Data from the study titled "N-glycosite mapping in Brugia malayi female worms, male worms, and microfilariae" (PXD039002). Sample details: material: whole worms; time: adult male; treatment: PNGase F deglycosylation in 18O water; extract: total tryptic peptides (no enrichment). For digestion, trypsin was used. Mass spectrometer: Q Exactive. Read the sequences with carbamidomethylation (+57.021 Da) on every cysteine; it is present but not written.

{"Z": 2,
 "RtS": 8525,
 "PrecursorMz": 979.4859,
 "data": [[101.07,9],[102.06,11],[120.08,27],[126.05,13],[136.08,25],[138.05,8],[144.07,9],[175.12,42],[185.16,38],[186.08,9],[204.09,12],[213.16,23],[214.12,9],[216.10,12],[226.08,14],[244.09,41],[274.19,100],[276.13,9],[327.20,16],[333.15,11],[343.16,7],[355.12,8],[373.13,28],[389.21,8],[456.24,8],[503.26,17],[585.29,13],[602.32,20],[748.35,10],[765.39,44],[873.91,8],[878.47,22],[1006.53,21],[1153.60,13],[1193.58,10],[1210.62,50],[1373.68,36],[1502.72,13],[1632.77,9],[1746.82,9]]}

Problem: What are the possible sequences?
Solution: IVNEEYGFQIYVNDVR
Match confidence: near certain, 99%

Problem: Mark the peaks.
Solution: Imm-Q (101.07), Imm-E (102.06), Imm-F (120.08), Imm-Y (136.08), y1 (175.12), a2 (185.16), b2 (213.16), internal VN (214.12), internal NE-28 (216.10), internal NE-18 (226.08), internal NE (244.09), y2 (274.19), internal FQ (276.13), b3 (327.20), internal GFQ (333.15), internal VNE (343.16), internal NEE-18 (355.12), internal NEE (373.13), y3 (389.21), b4 (456.24), y4 (503.26), b5 (585.29), y5 (602.32), b6 (748.35), y6 (765.39), y7 (878.47), y8 (1006.53), y9 (1153.60), b10 (1193.58), y10 (1210.62), y11 (1373.68), y12 (1502.72)

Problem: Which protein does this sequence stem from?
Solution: Galectin (bma-lec-1, A0A0K0JMF7), residues 232 to 247.

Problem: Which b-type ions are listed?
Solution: b2, b3, b4, b5, b6 and b10.